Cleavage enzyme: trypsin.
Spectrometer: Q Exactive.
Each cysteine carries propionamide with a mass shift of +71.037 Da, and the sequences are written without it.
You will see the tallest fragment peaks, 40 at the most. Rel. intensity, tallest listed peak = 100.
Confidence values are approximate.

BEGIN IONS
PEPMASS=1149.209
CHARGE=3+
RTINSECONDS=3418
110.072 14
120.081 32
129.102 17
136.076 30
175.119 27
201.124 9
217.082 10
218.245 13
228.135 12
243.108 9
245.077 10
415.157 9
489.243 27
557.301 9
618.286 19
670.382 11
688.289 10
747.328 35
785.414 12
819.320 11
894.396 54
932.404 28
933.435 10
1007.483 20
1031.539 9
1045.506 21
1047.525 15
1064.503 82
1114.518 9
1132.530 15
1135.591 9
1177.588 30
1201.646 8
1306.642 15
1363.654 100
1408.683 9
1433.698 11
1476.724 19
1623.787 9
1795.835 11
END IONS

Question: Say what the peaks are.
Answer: 175.119 [y1] | 489.243 [y4] | 618.286 [y5] | 747.328 [y6] | 894.396 [y7] | 1007.483 [y8] | 1064.503 [y9] | 1177.588 [y10] | 1306.642 [y11] | 1363.654 [y12] | 1476.724 [y13] | 245.077 [b2] | 819.320 [b7] | 932.404 [b8] | 1132.530 [b10] | 1408.683 [b12] | 1114.518 [b10-H2O] | 217.082 [a2] | 201.124 [LS internal] | 228.135 [LN internal] | 243.108 [NQ internal] | 415.157 [NQGD internal] | 120.081 [imm F] | 136.076 [imm Y]

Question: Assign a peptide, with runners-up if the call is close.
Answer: {"DEEGKEMILSYLNQGDFIGELGLFEEGQER": 0.99}